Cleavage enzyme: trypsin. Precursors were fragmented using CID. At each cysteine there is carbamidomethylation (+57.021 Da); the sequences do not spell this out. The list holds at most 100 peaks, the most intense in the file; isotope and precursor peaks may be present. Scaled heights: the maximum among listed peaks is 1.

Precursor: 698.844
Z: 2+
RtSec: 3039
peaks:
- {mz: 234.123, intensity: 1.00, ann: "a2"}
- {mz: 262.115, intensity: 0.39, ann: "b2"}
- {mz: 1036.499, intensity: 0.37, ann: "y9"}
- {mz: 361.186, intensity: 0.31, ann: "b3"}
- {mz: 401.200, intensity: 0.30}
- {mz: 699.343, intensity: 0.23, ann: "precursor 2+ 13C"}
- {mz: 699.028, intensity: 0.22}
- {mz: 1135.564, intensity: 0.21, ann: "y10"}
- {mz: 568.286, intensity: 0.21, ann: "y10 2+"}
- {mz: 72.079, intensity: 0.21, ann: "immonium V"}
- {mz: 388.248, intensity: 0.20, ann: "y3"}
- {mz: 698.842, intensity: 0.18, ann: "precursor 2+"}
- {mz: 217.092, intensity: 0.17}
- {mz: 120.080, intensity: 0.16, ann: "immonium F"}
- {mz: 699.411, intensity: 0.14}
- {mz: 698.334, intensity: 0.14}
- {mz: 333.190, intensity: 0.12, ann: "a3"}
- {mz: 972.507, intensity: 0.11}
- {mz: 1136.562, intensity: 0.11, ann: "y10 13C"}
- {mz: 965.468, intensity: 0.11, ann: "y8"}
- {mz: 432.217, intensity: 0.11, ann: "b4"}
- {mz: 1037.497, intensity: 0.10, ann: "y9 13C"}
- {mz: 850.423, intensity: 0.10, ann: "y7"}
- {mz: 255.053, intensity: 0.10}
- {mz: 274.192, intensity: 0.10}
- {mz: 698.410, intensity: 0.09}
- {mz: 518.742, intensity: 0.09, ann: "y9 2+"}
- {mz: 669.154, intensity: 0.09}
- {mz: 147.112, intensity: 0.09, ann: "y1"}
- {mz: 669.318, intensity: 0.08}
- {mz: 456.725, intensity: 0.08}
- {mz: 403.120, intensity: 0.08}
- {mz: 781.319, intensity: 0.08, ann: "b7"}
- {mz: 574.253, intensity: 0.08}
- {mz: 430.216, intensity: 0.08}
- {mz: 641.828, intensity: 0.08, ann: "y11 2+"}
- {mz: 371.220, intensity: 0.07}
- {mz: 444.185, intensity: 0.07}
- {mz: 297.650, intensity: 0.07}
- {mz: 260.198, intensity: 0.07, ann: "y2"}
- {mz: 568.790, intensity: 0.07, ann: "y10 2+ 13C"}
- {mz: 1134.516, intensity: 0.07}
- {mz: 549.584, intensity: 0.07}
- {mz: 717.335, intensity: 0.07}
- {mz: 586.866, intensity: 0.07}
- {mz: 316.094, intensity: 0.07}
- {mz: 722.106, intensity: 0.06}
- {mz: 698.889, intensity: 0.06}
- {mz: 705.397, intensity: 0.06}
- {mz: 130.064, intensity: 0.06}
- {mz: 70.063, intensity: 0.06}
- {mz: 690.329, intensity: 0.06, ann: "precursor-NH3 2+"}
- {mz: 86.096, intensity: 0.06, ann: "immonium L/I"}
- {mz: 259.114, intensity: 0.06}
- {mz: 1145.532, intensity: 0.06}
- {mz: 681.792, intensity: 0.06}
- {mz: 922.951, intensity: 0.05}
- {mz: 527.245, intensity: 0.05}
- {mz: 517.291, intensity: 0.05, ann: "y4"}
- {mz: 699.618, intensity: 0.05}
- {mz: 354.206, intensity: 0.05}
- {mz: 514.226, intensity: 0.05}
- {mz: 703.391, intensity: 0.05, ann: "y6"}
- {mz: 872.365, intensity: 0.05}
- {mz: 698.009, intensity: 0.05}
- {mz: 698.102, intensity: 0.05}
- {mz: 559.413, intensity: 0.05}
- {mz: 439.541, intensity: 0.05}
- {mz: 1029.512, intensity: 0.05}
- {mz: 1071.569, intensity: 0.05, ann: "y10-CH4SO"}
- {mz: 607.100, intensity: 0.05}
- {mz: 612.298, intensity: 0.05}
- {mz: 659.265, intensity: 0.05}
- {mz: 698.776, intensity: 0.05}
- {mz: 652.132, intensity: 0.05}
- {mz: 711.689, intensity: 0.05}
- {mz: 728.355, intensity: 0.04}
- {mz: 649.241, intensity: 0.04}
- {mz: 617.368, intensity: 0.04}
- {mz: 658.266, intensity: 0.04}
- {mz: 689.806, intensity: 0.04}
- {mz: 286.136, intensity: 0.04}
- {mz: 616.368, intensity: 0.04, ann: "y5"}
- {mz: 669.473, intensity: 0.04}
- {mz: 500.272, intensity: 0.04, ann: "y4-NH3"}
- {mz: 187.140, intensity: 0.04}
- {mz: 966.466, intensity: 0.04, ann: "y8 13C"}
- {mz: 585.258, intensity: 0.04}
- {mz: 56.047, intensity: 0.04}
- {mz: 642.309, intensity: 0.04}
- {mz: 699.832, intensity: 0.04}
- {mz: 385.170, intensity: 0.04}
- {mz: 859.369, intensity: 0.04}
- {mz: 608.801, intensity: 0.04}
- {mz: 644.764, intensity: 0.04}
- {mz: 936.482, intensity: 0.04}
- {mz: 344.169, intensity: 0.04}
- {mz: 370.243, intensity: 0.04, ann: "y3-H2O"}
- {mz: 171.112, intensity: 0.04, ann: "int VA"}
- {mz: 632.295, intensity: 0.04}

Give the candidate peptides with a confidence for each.
NFVADM(ox)SVEQLK
Estimated probability: 99%

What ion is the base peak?
The peak at m/z 234.123 is a2: the first 2 residues (NF), charge 1+, minus CO.

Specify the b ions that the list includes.
b2, b3, b4 and b7.